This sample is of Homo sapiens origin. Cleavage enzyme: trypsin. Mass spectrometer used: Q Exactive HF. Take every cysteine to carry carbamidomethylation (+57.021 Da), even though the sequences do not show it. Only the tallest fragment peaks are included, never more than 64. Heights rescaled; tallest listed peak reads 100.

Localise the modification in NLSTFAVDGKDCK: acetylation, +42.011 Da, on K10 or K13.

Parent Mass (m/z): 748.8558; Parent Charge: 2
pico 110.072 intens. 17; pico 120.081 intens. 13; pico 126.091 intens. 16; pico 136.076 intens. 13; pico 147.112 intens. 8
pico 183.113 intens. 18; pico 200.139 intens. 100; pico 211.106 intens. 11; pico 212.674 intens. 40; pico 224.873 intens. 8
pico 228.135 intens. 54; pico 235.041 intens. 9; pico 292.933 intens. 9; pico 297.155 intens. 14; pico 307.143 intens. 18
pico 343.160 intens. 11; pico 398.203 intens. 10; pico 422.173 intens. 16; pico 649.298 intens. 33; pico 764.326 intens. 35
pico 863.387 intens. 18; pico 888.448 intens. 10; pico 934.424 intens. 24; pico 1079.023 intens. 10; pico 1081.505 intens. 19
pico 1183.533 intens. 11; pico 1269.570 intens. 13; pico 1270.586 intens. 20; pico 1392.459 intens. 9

The site is K10: NLSTFAVDGK[+42.0106]DCK. A modification at K10 accounts for y1 at 147.112, y2 at 307.143 and y3 at 422.173, whereas one at K13 does not.

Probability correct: 0.99
Peaks accounted for: imm F 120.08, imm K(ac)-17 126.09, y1 147.11, a2 200.14, b2-17 211.11, b2 228.14, b3-18 297.16, y2 307.14, internal DGK[+42.0106] 343.16, b4-18 398.20, y3 422.17, y5 649.30, y6 764.33, y7 863.39, y8 934.42, y9 1081.51, y11 1269.57